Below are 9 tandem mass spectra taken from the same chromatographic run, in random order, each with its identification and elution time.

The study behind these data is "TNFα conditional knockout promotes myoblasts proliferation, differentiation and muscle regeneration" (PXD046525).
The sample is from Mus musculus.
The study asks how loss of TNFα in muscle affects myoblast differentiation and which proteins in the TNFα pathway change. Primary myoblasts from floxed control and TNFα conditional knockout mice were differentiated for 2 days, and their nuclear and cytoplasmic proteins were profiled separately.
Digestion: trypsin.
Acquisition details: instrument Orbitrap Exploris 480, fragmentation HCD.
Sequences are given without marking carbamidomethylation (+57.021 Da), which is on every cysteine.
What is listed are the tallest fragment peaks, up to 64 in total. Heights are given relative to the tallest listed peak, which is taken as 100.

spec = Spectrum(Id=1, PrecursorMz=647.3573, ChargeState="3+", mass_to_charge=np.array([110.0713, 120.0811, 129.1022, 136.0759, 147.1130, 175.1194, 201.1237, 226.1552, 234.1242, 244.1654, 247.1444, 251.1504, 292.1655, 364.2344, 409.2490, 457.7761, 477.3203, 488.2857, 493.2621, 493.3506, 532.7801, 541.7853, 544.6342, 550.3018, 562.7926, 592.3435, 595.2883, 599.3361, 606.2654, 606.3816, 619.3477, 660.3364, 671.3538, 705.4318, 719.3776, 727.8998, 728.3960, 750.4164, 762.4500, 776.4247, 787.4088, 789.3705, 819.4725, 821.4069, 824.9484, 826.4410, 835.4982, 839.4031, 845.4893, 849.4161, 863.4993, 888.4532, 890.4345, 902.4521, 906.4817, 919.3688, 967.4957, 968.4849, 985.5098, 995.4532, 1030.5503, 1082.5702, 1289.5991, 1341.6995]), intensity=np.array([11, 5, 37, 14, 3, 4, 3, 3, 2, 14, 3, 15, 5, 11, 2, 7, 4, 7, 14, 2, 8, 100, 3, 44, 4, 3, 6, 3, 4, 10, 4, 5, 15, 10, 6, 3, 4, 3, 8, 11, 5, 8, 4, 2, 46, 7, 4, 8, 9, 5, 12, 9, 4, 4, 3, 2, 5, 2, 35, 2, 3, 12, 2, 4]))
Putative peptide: KYPPLPVDKLEEEINR
Confidence: very strong, 99%
Could also be: none close
Interpreted peaks: 136.08 -> immonium Y, 175.12 -> y1, 292.17 -> b2, 550.30 -> y14^3, 619.35 -> internal-PPLPVD, 660.34 -> y5, 671.35 -> y11^2, 719.38 -> y12-NH3^2, 727.90 -> y12^2, 728.40 -> y12^2 iso1, 776.42 -> y13^2, 789.37 -> y6, 824.95 -> y14^2, 826.44 -> b14^2, 902.45 -> y7, 906.48 -> y15^2, 1030.55 -> y8, 1341.70 -> y11
RT: 58.0 min

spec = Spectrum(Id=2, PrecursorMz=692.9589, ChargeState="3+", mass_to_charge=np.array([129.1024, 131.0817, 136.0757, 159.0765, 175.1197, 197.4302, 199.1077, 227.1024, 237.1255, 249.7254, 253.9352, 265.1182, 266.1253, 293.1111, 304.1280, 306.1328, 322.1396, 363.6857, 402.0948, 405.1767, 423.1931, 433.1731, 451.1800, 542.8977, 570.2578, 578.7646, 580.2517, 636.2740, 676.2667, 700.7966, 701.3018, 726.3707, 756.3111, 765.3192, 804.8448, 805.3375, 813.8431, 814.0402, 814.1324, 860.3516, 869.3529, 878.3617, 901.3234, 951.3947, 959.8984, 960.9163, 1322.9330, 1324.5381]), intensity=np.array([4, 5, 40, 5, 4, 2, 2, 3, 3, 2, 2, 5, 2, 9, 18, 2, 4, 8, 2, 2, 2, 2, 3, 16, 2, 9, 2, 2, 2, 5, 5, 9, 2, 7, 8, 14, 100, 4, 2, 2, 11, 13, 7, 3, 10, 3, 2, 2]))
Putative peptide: GTYEPEEDWEDHREER
Confidence: very strong, 99%
Could also be: none close
Interpreted peaks: 131.08 -> a2, 136.08 -> immonium Y, 159.08 -> b2, 175.12 -> y1, 199.11 -> internal-EP-CO, 227.10 -> internal-EP, 237.13 -> internal-TY-CO, 265.12 -> internal-TY, 293.11 -> internal-YE, 304.13 -> b3-H2O, 322.14 -> b3, 363.69 -> y5^2, 433.17 -> b4-H2O, 451.18 -> b4, 578.76 -> y8^2, 636.27 -> y9^2, 700.80 -> y10^2, 701.30 -> y10^2 iso1, 726.37 -> y5, 756.31 -> y11-H2O^2, 765.32 -> y11^2, 804.84 -> y12-H2O^2, 805.34 -> y12-NH3^2, 813.84 -> y12^2, 869.35 -> y13-H2O^2, 878.36 -> y13^2, 951.39 -> y14-NH3^2, 959.90 -> y14^2
RT: 20.4 min

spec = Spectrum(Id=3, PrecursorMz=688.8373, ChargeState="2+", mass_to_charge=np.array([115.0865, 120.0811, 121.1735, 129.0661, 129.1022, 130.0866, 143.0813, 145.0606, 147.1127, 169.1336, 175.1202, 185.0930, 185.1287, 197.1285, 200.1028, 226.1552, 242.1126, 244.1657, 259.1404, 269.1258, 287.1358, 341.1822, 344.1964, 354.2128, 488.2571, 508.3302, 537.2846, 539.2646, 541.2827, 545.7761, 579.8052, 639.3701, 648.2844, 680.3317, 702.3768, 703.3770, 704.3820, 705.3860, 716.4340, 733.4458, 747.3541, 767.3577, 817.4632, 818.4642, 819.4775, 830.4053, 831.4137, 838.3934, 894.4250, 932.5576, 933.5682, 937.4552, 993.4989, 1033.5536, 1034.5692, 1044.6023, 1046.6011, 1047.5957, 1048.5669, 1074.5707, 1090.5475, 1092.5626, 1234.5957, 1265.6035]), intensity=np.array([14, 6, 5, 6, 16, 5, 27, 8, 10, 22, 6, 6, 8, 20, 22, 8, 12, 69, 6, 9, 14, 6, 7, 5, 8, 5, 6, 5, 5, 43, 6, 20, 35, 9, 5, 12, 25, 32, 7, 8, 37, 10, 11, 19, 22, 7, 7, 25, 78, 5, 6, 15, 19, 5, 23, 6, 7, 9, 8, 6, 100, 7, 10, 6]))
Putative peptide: AAGSPVFVCQANR
Confidence: strong, 90%
Could also be: none close
Interpreted peaks: 115.09 -> a2, 120.08 -> immonium F, 129.07 -> internal-AG, 143.08 -> b2, 145.06 -> internal-GS, 169.13 -> internal-PV-CO, 175.12 -> y1, 185.09 -> internal-SP, 197.13 -> internal-PV, 200.10 -> b3, 242.11 -> internal-GSP, 259.14 -> a4, 269.13 -> b4-H2O, 287.14 -> b4, 341.18 -> internal-GSPV, 344.20 -> internal-PVF, 488.26 -> y4, 545.78 -> y9^2, 648.28 -> y5, 680.33 -> prec-NH3^2, 747.35 -> y6, 894.43 -> y7, 993.50 -> y8, 1090.55 -> y9, 1234.60 -> y11
RT: 29.6 min

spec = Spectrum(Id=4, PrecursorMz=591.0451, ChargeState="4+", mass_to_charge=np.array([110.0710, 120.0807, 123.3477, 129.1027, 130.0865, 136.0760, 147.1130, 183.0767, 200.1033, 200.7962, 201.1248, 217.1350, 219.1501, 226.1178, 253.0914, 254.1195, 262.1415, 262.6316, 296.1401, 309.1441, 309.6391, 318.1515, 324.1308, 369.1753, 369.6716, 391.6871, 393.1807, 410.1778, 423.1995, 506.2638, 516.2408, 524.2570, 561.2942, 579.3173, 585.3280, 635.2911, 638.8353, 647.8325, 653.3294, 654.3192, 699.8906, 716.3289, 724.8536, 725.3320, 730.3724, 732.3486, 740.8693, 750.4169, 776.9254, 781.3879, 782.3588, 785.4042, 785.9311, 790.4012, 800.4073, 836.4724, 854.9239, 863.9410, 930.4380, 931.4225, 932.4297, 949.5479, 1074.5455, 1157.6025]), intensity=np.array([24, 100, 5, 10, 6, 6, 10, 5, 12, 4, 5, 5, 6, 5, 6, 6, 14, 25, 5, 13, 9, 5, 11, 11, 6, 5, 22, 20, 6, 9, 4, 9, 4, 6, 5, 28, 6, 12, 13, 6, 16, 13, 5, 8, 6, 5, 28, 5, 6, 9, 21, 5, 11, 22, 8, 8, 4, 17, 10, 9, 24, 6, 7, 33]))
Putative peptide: TGHGGPQFVADHPFLFFIMDK
Confidence: very strong, 99%
Could also be: none close
Interpreted peaks: 110.07 -> immonium H, 120.08 -> immonium F, 129.10 -> y1-H2O, 130.09 -> y1-NH3, 147.11 -> y1, 226.12 -> internal-PQ, 253.09 -> internal-DH, 254.12 -> b6^2, 262.14 -> y2, 296.14 -> b3, 309.14 -> b7-H2O^2, 309.64 -> b7-NH3^2, 318.15 -> b7^2, 324.13 -> internal-ADH, 391.69 -> b8^2, 393.18 -> y3, 410.18 -> b5, 423.20 -> internal-VADH, 506.26 -> y4, 579.32 -> y9^2, 635.29 -> b7, 638.84 -> y10-H2O^2, 647.83 -> y10^2, 653.33 -> y5, 716.33 -> b14-NH3^2, 732.35 -> y12-NH3^2, 740.87 -> y12^2, 781.39 -> b15^2, 782.36 -> b8, 790.40 -> y13^2, 800.41 -> y6, 854.92 -> b16^2, 863.94 -> y14^2, 1157.60 -> y9
RT: 83.3 min

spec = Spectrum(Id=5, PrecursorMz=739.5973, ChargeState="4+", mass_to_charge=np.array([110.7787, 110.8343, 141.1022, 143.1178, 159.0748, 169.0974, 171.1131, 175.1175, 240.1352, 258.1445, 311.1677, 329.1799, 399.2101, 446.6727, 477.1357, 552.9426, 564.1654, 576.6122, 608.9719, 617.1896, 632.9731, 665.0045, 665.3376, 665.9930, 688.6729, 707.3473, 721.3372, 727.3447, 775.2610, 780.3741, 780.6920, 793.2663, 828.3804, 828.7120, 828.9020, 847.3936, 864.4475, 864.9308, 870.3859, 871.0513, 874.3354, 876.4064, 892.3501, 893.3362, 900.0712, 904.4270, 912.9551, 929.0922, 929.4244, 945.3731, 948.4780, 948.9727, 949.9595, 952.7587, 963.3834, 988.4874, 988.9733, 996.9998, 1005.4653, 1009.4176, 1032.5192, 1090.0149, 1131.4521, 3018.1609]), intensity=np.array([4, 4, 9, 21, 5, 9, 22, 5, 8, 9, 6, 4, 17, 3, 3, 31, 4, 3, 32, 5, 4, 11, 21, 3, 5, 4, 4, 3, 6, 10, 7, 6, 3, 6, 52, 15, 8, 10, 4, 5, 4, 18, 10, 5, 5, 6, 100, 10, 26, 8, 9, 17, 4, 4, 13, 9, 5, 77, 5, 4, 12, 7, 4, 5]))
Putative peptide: VASASGGSCDAPAPAPFNHRPGSHLDSHR
Confidence: very strong, 99%
Could also be: none close
Interpreted peaks: 141.10 -> internal-AP-CO, 143.12 -> a2, 159.07 -> internal-AS, 169.10 -> internal-AP, 171.11 -> b2, 175.12 -> y1, 240.14 -> b3-H2O, 258.14 -> b3, 311.17 -> b4-H2O, 329.18 -> b4, 399.21 -> y3, 552.94 -> y14^3, 576.61 -> y15^3, 608.97 -> y16^3, 665.00 -> y18^3, 665.34 -> y18^3 iso1, 688.67 -> y19^3, 780.37 -> y13^2, 828.38 -> y23^3, 828.71 -> y23^3 iso1, 828.90 -> y14^2, 847.39 -> y24^3, 874.34 -> b10-H2O, 876.41 -> y25^3, 892.35 -> b10, 900.07 -> y26^3, 904.43 -> y16-NH3^2, 912.96 -> y16^2, 929.09 -> y27^3, 929.42 -> y27^3 iso1, 945.37 -> b11-H2O, 948.48 -> y17^2, 948.97 -> y17^2 iso1, 952.76 -> y28^3, 963.38 -> b11, 988.49 -> y18-NH3^2, 997.00 -> y18^2, 1032.52 -> y19^2, 1090.01 -> y20^2, 1131.45 -> b13
RT: 17.1 min

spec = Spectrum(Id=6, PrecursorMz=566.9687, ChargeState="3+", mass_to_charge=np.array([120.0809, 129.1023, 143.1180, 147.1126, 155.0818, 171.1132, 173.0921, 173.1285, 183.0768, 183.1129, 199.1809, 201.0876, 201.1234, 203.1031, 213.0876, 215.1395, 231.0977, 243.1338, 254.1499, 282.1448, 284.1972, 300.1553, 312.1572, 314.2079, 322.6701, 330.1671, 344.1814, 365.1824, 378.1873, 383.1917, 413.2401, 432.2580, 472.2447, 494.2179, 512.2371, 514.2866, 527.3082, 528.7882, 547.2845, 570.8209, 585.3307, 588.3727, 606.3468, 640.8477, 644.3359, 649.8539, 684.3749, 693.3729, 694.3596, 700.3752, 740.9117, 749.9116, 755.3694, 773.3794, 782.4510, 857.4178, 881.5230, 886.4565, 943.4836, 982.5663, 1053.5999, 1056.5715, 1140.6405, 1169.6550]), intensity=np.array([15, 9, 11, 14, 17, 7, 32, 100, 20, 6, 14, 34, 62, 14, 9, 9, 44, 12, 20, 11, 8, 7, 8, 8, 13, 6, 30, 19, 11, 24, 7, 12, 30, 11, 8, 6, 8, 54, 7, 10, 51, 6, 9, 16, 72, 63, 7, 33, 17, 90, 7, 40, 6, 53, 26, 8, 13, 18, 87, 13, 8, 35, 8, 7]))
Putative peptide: EAVTEILGIEPDREK
Confidence: very strong, 99%
Could also be: none close
Interpreted peaks: 129.10 -> y1-H2O, 143.12 -> internal-AV-CO, 147.11 -> y1, 171.11 -> internal-AV, 173.09 -> a2, 183.08 -> b2-H2O, 201.09 -> b2, 203.10 -> internal-TE-CO, 213.09 -> internal-PD, 215.14 -> internal-EI-CO, 231.10 -> internal-TE, 243.13 -> internal-EI, 282.14 -> b3-H2O, 284.20 -> internal-ILG, 300.16 -> b3, 312.16 -> internal-VTE-H2O, 322.67 -> y5^2, 330.17 -> internal-VTE, 344.18 -> internal-TEI, 378.19 -> y6-H2O^2, 383.19 -> b4-H2O, 413.24 -> internal-EILG, 432.26 -> y3, 472.24 -> y8^2, 512.24 -> b5-H2O, 528.79 -> y9^2, 547.28 -> y4, 585.33 -> y10^2, 640.85 -> y11-H2O^2, 644.34 -> y5, 649.85 -> y11^2, 700.38 -> y12^2, 740.91 -> y13-H2O^2, 749.91 -> y13^2, 755.37 -> y6-H2O, 773.38 -> y6, 886.46 -> y7, 943.48 -> y8, 1056.57 -> y9, 1169.66 -> y10
Probable co-eluting peptide: SLLSSASATVGHGLTAVK (3+, m/z 566.99): 201.12 -> b2, 314.21 -> b3, 588.37 -> y6, 782.45 -> y8, 881.52 -> y9, 982.57 -> y10, 1053.60 -> y11, 1140.64 -> y12
RT: 56.8 min

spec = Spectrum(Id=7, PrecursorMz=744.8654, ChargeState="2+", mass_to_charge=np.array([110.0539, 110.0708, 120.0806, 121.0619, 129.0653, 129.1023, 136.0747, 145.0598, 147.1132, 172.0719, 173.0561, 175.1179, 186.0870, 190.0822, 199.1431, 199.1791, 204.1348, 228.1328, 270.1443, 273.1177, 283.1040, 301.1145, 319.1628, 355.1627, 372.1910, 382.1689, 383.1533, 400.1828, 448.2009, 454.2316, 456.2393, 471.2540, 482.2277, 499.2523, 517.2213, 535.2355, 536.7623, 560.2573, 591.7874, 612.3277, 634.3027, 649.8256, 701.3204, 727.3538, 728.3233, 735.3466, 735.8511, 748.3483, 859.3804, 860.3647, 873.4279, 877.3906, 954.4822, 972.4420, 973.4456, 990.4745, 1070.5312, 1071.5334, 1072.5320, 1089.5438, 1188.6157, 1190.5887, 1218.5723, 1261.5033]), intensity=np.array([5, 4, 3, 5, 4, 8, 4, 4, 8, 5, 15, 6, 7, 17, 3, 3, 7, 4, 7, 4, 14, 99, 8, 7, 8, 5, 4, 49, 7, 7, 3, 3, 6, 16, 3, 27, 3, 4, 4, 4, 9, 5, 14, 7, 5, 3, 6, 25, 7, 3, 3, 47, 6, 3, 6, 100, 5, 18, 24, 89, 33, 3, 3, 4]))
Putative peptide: DGQVVLENVSEDGK
Confidence: very strong, 99%
Could also be: none close
Interpreted peaks: 129.10 -> y1-H2O, 145.06 -> a2, 147.11 -> y1, 173.06 -> b2, 186.09 -> internal-GQ, 199.14 -> internal-VV, 204.13 -> y2, 228.13 -> internal-QV, 273.12 -> a3, 283.10 -> b3-H2O, 301.11 -> b3, 319.16 -> y3, 372.19 -> a4, 382.17 -> b4-H2O, 383.15 -> b4-NH3, 400.18 -> b4, 448.20 -> y4, 471.25 -> a5, 482.23 -> b5-NH3, 499.25 -> b5, 517.22 -> y5-H2O, 535.24 -> y5, 536.76 -> y10-NH3^2, 634.30 -> y6, 735.85 -> prec-H2O^2, 748.35 -> y7, 859.38 -> y8-H2O, 860.36 -> y8-NH3, 877.39 -> y8, 954.48 -> b9, 973.45 -> y9-NH3, 990.47 -> y9, 1071.53 -> y10-H2O, 1072.53 -> y10-H2O iso1, 1089.54 -> y10, 1188.62 -> y11
RT: 33.7 min

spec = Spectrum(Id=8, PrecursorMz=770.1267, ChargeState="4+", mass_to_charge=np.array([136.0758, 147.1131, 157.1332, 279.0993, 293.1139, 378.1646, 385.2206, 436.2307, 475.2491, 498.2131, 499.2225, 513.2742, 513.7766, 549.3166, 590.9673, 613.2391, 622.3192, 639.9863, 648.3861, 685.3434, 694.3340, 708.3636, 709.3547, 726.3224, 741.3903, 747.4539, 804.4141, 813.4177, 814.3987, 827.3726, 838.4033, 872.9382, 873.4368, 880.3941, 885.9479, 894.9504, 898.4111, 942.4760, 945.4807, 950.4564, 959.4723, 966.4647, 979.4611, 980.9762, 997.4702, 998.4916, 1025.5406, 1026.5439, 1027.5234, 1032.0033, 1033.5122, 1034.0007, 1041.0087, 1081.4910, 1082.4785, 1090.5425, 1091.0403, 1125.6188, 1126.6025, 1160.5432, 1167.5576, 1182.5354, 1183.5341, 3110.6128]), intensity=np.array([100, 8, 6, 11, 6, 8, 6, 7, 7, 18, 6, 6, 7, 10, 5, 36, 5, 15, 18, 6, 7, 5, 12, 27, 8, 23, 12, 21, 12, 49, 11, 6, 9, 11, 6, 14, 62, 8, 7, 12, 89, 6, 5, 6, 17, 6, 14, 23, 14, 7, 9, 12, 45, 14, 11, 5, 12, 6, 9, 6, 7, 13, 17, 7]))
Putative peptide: RLDHYEKPELSLGSYEYVATLDYCR
Confidence: very strong, 99%
Could also be: none close
Interpreted peaks: 136.08 -> immonium Y, 279.10 -> internal-DY, 293.11 -> internal-YE, 385.22 -> b3, 498.21 -> y3, 613.24 -> y4, 639.99 -> b16^3, 685.34 -> b5, 694.33 -> b17^3, 726.32 -> y5, 741.39 -> b12^2, 804.41 -> b14-H2O^2, 813.42 -> b14^2, 827.37 -> y6, 880.39 -> y7-H2O, 885.95 -> b15-H2O^2, 894.95 -> b15^2, 898.41 -> y7, 942.48 -> b7, 950.46 -> b16-H2O^2, 959.47 -> b16^2, 979.46 -> y8-H2O, 997.47 -> y8, 1032.00 -> b17-H2O^2, 1041.01 -> b17^2, 1090.54 -> b18^2, 1091.04 -> b18^2 iso1, 1160.54 -> y9
Probable co-eluting peptide: GAHGIIVVYDVTDQESFNNVK (3+, m/z 769.05): 147.11 -> y1, 436.23 -> b5, 549.32 -> b6, 648.39 -> b7, 708.36 -> y6, 747.45 -> b8, 1025.54 -> b10
RT: 64.5 min

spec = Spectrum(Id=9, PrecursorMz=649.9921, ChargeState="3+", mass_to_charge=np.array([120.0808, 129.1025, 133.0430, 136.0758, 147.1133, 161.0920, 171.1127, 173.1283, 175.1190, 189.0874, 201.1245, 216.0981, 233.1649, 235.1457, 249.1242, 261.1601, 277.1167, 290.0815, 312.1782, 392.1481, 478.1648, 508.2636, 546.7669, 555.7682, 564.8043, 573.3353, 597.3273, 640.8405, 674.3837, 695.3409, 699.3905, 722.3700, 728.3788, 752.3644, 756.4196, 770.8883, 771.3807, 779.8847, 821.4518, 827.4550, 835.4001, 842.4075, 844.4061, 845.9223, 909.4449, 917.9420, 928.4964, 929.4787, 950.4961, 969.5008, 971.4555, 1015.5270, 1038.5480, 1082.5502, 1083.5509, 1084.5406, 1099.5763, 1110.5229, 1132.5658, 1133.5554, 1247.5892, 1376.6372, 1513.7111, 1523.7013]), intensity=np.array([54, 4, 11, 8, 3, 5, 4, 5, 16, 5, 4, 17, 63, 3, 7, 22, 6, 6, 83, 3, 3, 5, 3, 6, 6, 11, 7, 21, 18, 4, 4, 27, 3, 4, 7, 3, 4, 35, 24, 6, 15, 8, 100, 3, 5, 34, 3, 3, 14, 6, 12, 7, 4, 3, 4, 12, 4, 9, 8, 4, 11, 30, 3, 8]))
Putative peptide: LFEDYSSVVRPVEDHR
Confidence: very strong, 99%
Could also be: none close
Interpreted peaks: 120.08 -> immonium F, 136.08 -> immonium Y, 175.12 -> y1, 233.16 -> a2, 249.12 -> internal-FE-CO, 261.16 -> b2, 277.12 -> internal-FE, 312.18 -> y2, 392.15 -> internal-FED, 597.33 -> y10^2, 640.84 -> y11^2, 722.37 -> y12^2, 752.36 -> y6, 779.88 -> y13^2, 835.40 -> y14-H2O^2, 844.41 -> y14^2, 917.94 -> y15^2
RT: 47.4 min